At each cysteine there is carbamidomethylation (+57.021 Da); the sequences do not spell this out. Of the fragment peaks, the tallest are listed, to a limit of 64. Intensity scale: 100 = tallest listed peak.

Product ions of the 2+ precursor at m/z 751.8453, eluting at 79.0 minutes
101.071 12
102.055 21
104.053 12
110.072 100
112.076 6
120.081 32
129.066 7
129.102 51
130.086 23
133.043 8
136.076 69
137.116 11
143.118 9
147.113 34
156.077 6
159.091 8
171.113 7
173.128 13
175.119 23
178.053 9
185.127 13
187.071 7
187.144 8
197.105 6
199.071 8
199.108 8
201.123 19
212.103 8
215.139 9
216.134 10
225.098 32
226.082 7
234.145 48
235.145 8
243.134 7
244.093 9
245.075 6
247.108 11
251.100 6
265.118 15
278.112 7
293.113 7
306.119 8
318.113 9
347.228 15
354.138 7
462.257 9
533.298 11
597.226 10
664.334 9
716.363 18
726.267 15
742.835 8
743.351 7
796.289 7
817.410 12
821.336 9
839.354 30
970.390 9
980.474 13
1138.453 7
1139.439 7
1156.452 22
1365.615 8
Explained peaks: {"110.072": "Imm-H", "129.102": "y1-H2O", "234.145": "y2", "147.113": "y1", "225.098": "b2", "839.354": "b7", "130.086": "y1-NH3", "1156.452": "b10", "102.055": "Imm-E", "201.123": "int(IS)", "726.267": "b6", "347.228": "y3", "173.128": "int(IS-CO)", "101.071": "Imm-Q", "104.053": "Imm-M", "533.298": "y5", "216.134": "y2-H2O", "597.226": "b5", "215.139": "int(EL-CO)", "664.334": "y6", "462.257": "y4", "821.336": "b7-H2O", "970.390": "b8", "318.113": "int(MAD)", "244.093": "int(QD)", "1365.615": "y12", "742.835": "parent-H2O(2+)", "1138.453": "b10-H2O", "243.134": "int(EL)", "187.071": "int(AD)", "1139.439": "b10-NH3", "354.138": "b3", "197.105": "a2", "245.075": "int(DE)"}
Peptide call: HSEQDELMADISK - medium; alternatively HSQ[+0.9840]QDELMADISK - very low
Precursor neutral mass: 1501.676 Da

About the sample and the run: The sample is from Homo sapiens. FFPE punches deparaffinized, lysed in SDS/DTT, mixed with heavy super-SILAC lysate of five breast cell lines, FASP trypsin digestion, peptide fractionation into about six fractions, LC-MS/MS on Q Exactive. Conditions of this sample: material: breast tumour tissue (FFPE) spiked with super-SILAC mix. Proteolysis: trypsin. Fragmented using HCD.